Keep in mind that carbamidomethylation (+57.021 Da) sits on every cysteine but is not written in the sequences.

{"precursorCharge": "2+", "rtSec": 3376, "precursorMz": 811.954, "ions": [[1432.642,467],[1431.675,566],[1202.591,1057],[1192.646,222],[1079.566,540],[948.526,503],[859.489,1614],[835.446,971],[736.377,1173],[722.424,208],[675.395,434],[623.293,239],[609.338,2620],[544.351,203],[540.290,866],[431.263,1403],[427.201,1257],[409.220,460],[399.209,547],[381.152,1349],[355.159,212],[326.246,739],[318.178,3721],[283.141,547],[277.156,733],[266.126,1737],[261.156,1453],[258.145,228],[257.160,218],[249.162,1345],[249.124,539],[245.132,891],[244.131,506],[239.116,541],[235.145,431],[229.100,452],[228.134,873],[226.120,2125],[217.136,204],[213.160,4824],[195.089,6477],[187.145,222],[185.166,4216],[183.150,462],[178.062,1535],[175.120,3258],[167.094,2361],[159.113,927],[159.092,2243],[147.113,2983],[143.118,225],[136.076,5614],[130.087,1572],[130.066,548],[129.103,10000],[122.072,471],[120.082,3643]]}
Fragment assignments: 129.103: y(1)-H2O | 130.087: y(1)-NH3 | 147.113: y(1) | 167.094: a(2) | 195.089: b(2) | 244.131: y(2)-NH3 | 261.156: y(2) | 266.126: b(3) | 318.178: y(3) | 326.246: int(IVI) | 381.152: b(4) | 409.220: b(8)-H2O++ | 431.263: y(4) | 540.290: b(10)++ | 544.351: y(5) | 623.293: b(6) | 675.395: y(6) | 736.377: b(7) | 835.446: b(8) | 948.526: b(9) | 1079.566: b(10) | 1192.646: b(11)
Best candidate: GHADKNIVIMLIGNK
Confidence: 99%
Molecular formula: C71H123N21O20S; Calculated mass: 1621.8974 Da; Bond coverage: 12 of 14; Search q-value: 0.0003; Neutral mass: 1621.893 Da; Order not shown by the fragments: G1-H2, K5-N6

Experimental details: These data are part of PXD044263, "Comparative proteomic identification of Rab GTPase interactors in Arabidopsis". Sample source (organism): Arabidopsis thaliana. Sample details: strain: Col-0; material: roots; treatment: naphthyl acetic acid; dose: 5 µM; time: 3 days after treatment (17 days growth); medium: 0.3x Murashige and Skoog, 1% sucrose, liquid; extract: anti-GFP co-immunoprecipitation of crosslinked microsomes. Proteolysis was carried out with trypsin. Measured on Q Exactive.